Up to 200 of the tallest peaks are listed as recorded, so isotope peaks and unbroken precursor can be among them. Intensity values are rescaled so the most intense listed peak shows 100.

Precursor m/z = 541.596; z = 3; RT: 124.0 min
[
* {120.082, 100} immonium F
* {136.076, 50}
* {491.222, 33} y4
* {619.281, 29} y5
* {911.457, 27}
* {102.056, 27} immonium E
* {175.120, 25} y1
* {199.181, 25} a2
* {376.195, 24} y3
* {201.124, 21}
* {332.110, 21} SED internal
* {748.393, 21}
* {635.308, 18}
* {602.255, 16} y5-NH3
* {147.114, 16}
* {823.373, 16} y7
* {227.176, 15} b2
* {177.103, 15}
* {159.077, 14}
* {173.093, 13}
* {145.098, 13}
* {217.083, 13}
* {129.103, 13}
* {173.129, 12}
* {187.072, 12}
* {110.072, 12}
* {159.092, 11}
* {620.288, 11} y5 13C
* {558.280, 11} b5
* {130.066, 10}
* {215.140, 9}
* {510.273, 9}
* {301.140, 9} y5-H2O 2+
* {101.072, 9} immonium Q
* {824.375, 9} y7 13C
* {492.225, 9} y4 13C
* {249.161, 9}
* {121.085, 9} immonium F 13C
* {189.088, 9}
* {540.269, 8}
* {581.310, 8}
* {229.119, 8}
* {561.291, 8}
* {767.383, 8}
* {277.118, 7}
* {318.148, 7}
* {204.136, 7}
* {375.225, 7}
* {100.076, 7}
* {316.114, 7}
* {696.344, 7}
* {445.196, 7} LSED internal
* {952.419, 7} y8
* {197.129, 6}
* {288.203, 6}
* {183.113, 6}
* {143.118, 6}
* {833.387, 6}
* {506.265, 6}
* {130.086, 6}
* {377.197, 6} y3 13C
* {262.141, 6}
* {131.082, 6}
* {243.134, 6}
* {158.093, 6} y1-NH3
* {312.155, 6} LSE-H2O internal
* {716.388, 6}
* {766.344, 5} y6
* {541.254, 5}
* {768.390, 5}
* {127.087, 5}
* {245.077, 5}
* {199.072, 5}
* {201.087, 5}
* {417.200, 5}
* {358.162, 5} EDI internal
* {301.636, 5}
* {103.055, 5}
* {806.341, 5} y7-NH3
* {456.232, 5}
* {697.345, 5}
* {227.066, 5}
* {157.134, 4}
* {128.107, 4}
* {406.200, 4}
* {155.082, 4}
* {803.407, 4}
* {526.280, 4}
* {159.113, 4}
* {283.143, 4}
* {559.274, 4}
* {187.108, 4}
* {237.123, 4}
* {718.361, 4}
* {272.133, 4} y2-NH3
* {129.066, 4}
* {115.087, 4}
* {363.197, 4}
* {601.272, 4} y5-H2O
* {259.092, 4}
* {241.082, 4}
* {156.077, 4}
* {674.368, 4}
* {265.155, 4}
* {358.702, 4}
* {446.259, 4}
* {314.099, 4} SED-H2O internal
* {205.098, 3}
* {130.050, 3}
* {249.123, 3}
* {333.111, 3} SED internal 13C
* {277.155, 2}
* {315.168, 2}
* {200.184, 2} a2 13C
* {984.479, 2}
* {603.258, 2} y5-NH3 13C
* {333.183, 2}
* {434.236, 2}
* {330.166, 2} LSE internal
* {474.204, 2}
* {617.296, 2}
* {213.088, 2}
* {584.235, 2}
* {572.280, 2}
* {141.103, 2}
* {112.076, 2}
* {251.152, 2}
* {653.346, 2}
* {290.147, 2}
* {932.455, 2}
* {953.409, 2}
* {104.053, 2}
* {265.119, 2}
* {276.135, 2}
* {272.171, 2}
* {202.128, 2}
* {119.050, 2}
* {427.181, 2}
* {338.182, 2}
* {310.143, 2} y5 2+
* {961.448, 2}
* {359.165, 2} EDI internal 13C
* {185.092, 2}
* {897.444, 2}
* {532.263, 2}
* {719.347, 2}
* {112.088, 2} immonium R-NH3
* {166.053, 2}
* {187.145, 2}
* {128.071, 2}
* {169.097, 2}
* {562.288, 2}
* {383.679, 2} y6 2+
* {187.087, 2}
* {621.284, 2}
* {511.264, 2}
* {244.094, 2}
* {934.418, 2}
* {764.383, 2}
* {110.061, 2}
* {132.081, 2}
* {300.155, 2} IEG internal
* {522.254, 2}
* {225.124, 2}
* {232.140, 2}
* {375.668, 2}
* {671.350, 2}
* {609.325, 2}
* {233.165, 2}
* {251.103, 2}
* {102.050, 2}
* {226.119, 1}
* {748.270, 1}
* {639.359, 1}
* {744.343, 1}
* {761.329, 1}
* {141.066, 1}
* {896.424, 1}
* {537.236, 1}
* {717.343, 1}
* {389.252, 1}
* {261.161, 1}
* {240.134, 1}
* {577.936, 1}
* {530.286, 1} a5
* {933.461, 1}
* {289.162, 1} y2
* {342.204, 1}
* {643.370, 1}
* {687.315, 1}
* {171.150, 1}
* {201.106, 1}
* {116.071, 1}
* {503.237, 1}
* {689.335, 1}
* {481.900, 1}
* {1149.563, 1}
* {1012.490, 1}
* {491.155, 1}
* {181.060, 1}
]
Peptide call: LLSEDIEGFQDSNR (99%)
Modified residues: none
Calculated mass: 1621.7584 Da
Protein: Hephaestin (HEPH, Q9BQS7)
Organism: Homo sapiens
Stretches of unproven order: S3-D5

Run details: Species: Homo sapiens. Experimental condition: material: colorectal tissue, microdissected cells (FFPE); clinical group: cancer. The protein sample was treated with trypsin for digestion. Fragmentation used: HCD.